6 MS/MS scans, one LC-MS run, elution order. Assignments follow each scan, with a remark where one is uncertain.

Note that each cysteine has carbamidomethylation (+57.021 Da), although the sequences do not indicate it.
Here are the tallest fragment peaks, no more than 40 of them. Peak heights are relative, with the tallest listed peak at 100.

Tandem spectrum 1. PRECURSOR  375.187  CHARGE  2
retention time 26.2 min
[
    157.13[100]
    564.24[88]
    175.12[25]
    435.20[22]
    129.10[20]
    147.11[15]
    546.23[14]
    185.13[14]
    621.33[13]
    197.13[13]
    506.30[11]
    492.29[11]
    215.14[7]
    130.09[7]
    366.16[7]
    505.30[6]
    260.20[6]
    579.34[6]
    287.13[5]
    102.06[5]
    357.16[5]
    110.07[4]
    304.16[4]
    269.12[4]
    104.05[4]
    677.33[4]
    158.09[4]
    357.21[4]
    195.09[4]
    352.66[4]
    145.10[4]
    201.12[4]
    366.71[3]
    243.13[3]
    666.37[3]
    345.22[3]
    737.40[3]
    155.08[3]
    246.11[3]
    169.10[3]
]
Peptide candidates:
* TLEDSGK 35%
Neutral mass: 748.359 Da
Fragment matches:
immonium E 102.06
y1-H2O 129.10
y1-NH3 130.09
y1 147.11
y4-NH3++ 195.09
b2-H2O 197.13
b2 215.14
b5 546.23

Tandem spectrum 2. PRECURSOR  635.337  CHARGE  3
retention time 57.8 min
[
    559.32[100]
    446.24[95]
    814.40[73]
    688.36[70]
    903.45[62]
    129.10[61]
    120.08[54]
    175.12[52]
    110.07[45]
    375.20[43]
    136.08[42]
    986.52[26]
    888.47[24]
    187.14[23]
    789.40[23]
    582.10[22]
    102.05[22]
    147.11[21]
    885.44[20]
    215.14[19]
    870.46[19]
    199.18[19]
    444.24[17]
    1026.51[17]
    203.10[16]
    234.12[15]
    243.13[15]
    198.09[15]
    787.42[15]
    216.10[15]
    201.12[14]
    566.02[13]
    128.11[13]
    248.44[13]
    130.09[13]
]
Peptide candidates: none found
Neutral mass: 1902.989 Da

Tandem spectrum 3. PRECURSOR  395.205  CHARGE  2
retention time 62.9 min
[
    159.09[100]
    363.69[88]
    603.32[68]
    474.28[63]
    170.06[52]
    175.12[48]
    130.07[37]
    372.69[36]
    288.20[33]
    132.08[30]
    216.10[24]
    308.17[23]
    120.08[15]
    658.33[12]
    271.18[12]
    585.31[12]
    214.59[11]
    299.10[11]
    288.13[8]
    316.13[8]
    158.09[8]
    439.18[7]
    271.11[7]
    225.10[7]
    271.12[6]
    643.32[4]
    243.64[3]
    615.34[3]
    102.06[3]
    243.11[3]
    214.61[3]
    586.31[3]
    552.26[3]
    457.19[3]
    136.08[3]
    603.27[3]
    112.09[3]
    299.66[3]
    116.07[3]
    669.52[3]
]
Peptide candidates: unassigned
Neutral mass: 788.395 Da

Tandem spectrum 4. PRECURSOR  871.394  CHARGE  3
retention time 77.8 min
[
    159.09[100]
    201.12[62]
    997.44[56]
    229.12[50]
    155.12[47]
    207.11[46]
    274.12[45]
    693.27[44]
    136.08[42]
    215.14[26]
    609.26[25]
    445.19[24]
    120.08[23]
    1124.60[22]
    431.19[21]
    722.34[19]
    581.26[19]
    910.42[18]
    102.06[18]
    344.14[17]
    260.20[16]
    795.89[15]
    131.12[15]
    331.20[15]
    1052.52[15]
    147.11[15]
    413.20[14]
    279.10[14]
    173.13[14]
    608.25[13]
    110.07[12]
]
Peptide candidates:
* DLWPM(+15.99)VSPEDTQSLSFSEESPSK 60%
Neutral mass: 2611.160 Da
Fragment matches:
immonium E 102.06
immonium F 120.08
y1 147.11
immonium W 159.09
a2 201.12
b2 229.12
y3 331.20
int VSPE 413.20
int PM(+15.99)VS 431.19
y8 910.42
y9 997.44

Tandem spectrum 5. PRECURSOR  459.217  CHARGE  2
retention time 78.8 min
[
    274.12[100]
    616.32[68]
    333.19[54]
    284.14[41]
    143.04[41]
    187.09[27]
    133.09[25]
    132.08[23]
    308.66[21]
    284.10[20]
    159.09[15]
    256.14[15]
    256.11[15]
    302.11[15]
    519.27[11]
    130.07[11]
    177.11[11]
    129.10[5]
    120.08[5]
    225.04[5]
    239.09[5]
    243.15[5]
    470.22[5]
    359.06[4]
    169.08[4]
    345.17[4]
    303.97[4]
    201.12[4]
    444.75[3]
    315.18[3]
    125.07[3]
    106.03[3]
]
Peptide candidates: unidentified
Neutral mass: 916.419 Da

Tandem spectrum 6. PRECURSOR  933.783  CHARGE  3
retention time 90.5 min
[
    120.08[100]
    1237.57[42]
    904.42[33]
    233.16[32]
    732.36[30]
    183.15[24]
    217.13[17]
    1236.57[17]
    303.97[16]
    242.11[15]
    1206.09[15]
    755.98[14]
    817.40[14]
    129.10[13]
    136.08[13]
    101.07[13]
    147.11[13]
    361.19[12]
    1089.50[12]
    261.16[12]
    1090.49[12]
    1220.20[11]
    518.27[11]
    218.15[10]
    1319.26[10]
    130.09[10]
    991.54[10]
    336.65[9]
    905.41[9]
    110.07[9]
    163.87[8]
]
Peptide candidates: unassigned
Neutral mass: 2798.327 Da

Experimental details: The sample under study is from Mus musculus. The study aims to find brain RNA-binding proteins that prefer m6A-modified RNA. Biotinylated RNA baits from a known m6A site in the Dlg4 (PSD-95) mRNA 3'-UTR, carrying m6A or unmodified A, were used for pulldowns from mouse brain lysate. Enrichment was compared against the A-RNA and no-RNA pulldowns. Sample conditions: material: brain lysate; extract: RNA pulldown eluate (biotin elution). Protein cleavage by trypsin. The measurements were made on Q Exactive HF.